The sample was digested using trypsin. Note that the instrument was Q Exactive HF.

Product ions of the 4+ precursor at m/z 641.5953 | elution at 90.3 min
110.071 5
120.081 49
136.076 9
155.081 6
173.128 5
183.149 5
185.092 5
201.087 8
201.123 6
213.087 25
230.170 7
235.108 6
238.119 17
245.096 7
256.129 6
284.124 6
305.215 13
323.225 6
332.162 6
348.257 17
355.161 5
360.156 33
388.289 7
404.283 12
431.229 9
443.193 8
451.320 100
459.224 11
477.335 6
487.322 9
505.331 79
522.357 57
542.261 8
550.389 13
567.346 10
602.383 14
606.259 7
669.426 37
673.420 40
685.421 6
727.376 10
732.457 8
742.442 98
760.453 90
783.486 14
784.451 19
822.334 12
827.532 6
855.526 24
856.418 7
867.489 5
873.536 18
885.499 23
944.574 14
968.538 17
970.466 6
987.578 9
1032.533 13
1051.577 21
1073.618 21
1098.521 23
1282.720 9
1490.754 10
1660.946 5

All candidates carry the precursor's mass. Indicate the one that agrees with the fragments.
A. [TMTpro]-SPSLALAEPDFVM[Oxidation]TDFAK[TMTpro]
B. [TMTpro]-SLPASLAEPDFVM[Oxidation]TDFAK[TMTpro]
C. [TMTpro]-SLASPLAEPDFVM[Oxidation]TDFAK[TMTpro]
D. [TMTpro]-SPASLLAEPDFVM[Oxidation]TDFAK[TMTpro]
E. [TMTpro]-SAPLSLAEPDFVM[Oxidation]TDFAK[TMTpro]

B, sequence [TMTpro]-SLPASLAEPDFVM[Oxidation]TDFAK[TMTpro].

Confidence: very high
Peak identities: immonium F = 120.081, internal SL-28 = 173.128, internal PD-28 = 185.092, internal AE = 201.087, internal SL = 201.123, internal PD = 213.087, internal PAS-18 = 238.119, internal PAS = 256.129, intact tag = 305.215, internal PDF = 360.156, y1 = 451.320, internal PDFV = 459.224, a2 = 477.335, b2-18 = 487.322, b2 = 505.331, y2 = 522.357, b3 = 602.383, internal PDFVM[Oxidation] = 606.259, y3 = 669.426, b4 = 673.420, a5 = 732.457, b5-18 = 742.442, b5 = 760.453, y4 = 784.451, b6-18 = 855.526, y5-18 = 867.489, b6 = 873.536, y5 = 885.499, b7 = 944.574, y6-64 = 968.538, y6 = 1032.533, b8 = 1073.618, y10 = 1490.754